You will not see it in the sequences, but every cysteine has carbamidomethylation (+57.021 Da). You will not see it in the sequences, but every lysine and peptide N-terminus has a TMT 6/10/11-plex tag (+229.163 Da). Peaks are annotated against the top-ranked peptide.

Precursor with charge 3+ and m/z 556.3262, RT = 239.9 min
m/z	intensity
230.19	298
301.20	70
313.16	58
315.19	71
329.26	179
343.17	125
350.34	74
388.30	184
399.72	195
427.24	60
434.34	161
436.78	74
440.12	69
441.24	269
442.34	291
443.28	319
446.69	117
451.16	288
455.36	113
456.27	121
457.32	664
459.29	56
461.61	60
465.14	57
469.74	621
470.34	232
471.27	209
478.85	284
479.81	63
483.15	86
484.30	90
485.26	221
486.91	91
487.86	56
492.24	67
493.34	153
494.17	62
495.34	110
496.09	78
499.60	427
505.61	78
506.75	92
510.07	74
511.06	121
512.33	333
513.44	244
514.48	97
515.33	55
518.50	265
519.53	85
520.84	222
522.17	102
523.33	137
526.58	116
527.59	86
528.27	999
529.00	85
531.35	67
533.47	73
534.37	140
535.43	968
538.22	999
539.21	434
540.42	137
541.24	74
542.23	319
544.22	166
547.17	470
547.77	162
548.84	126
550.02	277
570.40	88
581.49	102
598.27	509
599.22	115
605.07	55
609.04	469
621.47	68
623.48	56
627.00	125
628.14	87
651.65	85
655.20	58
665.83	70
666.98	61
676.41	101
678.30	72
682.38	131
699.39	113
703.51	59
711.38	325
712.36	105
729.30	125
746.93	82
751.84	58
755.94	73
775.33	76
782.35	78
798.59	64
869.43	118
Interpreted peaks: y3 +FER 451.16, y4 +F 598.27, y5 +L 711.38, y6 +A 782.35, y7 +S 869.43, b1 +A 301.20, b5 699.39, b6 +V 798.59, b6^2 399.72, b7^2 +S 443.28, b8^2 +A 478.85, b9^2 +L 535.43, b10^2 +F 609.04, b12^2 +FE 746.93, b8-H2O^2 469.74, y4 isotope 599.22, y5 isotope 712.36
Matches:
  ALTIAVSALFFER - 90%
Mods: only the fixed ones | Molecular formula: C76[13C]4H128N17[15N]O20 | Matched intensity: 26% | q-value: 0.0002 | Precursor neutral mass: 1665.957 Da | Order not shown by the fragments: L2-A5, F11-E12

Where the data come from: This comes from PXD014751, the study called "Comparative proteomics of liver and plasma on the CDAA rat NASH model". The sample analysed here came from Rattus norvegicus. Sample details: strain: Han Wistar (RjHan:WI); time: 12 weeks on diet; diet: CDAA and CSAA animals mixed in one TMT plex. enzyme=trypsin. Mass spectrometer: Orbitrap Fusion Lumos. Fragmentation method: CID. Low-resolution MS/MS; allow 0.5 m/z on fragment masses.